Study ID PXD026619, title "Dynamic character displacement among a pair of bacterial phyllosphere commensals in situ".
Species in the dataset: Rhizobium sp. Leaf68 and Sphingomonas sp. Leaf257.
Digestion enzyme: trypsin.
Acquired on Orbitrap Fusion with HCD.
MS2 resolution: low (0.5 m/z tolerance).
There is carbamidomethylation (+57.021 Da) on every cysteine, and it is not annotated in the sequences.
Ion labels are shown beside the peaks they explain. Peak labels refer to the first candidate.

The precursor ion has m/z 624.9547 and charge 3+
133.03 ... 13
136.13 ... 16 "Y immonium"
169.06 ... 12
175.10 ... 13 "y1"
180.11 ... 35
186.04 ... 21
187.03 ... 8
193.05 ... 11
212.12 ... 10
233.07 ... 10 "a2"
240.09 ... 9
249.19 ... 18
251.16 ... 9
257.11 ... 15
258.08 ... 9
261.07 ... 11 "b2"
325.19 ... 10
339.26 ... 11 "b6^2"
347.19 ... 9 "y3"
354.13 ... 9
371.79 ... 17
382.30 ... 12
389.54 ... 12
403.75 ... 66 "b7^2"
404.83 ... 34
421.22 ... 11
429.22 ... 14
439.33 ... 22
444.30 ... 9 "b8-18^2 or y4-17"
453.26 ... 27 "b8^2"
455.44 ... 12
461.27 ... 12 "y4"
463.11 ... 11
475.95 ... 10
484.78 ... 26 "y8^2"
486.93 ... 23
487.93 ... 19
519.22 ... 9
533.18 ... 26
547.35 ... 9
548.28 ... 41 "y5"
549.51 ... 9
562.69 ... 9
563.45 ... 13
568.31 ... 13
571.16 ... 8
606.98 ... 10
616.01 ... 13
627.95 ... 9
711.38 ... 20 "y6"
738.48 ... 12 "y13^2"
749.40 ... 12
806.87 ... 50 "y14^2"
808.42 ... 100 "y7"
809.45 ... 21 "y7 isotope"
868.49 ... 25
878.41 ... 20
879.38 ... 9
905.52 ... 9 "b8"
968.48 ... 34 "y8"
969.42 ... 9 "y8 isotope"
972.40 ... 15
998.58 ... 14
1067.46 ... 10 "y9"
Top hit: LM[+15.9949]HAAHQ[+0.9840]VCPYSNATR (fairly confident)
Modifications: oxidation on M2 and deamidation on Q7 | Monoisotopic mass: 1871.8407 Da | Measured neutral mass: 1871.842 Da